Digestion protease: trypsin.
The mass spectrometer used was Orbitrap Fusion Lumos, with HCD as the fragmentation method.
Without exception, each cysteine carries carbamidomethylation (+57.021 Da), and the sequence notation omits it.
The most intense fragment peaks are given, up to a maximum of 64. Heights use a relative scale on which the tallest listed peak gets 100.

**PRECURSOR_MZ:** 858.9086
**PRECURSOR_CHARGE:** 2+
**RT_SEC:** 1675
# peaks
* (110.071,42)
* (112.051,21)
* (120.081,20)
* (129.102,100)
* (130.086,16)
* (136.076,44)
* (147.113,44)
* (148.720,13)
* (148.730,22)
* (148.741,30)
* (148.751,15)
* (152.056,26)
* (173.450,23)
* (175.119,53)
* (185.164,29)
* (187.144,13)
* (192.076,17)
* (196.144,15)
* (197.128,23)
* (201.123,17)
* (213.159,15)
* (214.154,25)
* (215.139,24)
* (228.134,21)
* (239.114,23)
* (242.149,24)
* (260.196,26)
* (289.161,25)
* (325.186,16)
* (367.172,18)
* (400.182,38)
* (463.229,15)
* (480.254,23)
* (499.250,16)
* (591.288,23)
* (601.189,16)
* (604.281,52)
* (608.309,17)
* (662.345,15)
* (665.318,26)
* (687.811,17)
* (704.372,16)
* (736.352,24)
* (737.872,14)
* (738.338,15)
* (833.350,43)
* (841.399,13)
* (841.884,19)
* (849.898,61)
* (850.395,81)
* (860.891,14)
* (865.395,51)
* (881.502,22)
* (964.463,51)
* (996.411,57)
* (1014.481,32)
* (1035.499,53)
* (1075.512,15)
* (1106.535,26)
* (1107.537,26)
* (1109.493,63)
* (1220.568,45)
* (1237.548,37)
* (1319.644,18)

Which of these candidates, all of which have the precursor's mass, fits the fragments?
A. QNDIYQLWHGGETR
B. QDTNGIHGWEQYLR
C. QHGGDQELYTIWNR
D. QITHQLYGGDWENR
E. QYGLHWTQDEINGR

Option: D; peptide: QITHQLYGGDWENR.

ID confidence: almost certain, 99%
Interpreted peaks:
* 850.395 = prec-17^2
* 1109.493 = y9
* 849.898 = prec-18^2
* 996.411 = y8
* 175.119 = y1
* 604.281 = y4
* 136.076 = immonium Y
* 833.350 = y7
* 110.071 = immonium H
* 1237.548 = y10
* 289.161 = y2
* 214.154 = a2
* 215.139 = int IT
* 242.149 = b2
* 480.254 = b4
* 197.128 = int IT-18
* 591.288 = b5-17
* 239.114 = int TH
* 367.172 = int THQ
* 687.811 = y11^2
* 608.309 = b5
* 325.186 = b3-18
* 704.372 = b6-17
* 463.229 = b4-17
* 738.338 = y12^2
* 187.144 = int IT-28